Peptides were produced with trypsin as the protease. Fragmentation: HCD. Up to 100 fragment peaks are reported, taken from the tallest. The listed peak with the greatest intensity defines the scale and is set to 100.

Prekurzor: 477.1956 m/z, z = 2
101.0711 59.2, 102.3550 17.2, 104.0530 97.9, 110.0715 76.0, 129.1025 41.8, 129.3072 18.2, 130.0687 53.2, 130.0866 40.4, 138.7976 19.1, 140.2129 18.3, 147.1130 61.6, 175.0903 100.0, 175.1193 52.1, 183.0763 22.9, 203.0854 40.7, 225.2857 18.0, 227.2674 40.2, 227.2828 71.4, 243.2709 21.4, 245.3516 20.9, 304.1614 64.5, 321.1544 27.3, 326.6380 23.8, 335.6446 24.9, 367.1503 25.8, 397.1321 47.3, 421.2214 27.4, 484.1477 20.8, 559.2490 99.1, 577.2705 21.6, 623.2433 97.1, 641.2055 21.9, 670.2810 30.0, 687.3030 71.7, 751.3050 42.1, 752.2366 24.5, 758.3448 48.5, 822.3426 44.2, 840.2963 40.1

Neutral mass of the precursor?
952.377 Da, obtained as 2 × (m/z − 1.00728).

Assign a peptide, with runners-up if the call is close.
MAQGM[Oxidation]DER (99%)

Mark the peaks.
{"a2": 175.0903, "y5-CH4SO": 559.2490, "Imm-M": 104.0530, "y5": 623.2433, "y6-CH4SO": 687.3030, "y2": 304.1614, "Imm-Q": 101.0711, "y1": 175.1193, "y7-CH4SO": 758.3448, "y7": 822.3426, "y6": 751.3050, "b2": 203.0854, "y6-H2O^2": 367.1503}

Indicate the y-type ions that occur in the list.
y1, y2, y5, y6 and y7.

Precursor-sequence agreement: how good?
The error is +2.5 ppm, given a calculated m/z of 477.1944.

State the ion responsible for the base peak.
For m/z 175.0903, the assignment is a2: the first 2 residues (MA), charge 1+, minus CO.